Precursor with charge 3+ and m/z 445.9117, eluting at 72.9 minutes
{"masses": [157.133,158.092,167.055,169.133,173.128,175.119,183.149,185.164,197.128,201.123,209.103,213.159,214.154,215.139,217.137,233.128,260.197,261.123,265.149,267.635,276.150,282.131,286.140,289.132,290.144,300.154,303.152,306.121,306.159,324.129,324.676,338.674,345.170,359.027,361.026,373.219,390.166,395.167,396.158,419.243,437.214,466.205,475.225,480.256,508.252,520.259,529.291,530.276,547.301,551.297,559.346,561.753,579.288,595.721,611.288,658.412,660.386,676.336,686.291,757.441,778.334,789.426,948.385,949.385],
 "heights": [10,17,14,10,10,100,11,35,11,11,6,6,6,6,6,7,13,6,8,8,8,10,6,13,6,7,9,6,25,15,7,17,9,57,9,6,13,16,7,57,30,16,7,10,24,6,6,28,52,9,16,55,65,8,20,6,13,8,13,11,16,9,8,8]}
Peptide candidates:
  LADHAAPLQIMR [0.99]
Mods: none; Chemical formula: C58H98N18O16S; Explained intensity: 53%; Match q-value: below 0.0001; Protein match: 2-octaprenyl-6-methoxyphenol hydroxylase, putative (SPO1371, Q5LTP2); Residues: 71-82; Organism: Ruegeria pomeroyi; Observed mass: 1334.713 Da; Order not fixed by the main ion series: L1-D3
Assigned peaks: y1 at 175.12; y2 at 306.16; y3 at 419.24; y4 at 547.30; y5 at 660.39; y6 at 757.44; b3 at 300.15; b4 at 437.21; b5 at 508.25; b6 at 579.29; b6++ at 290.14; b7 at 676.34; b7++ at 338.67; b8 at 789.43; y1-NH3 at 158.09; y2-NH3 at 289.13; y4-H2O at 529.29; y4-NH3 at 530.28; a2 at 157.13; a5 at 480.26; a6 at 551.30; internal-HA at 209.10; internal-ADH at 324.13; internal-ADHA at 395.17

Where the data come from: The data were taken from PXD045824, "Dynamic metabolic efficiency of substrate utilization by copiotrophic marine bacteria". Species in the dataset: Alteromonas macleodii and Ruegeria pomeroyi DSS-3. Recorded for this sample: strain: DSS-3; material: cells; medium: acetate. Protein cleavage by trypsin. Measured on Orbitrap Fusion.